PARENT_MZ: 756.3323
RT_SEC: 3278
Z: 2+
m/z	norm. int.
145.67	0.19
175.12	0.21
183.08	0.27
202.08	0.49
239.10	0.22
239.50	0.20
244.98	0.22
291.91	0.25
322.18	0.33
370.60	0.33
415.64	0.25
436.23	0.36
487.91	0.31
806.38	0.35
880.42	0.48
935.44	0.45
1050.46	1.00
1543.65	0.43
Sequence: SNLM[Oxidation]DEQNQNFR
Chance of being right: 0.99
Modifications: oxidation on M4 | Formula: C60H94N20O24S | Precursor error: +2.0 ppm | Share of listed intensity explained: 50% | Bonds covered: 7 of 11 | Protein match: Hypthetical protein (Bd2100, Q6MLB4) | Protein's organism: Bdellovibrio bacteriovorus | Residues the ladder does not order: S1-N2, L3-M4, Q7-Q9
Interpreted peaks:
y1: 175.12
y2: 322.18
y3: 436.23
y6: 806.38
y7: 935.44
y8: 1050.46
b2: 202.08

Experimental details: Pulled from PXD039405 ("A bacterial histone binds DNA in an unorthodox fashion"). Sample details: organism: Bdellovibrio bacteriovorus; material: cells; extract: whole cell extract; method: Q Exactive, HCD, 120 min gradient. The digesting enzyme was trypsin. Ions fragmented via HCD.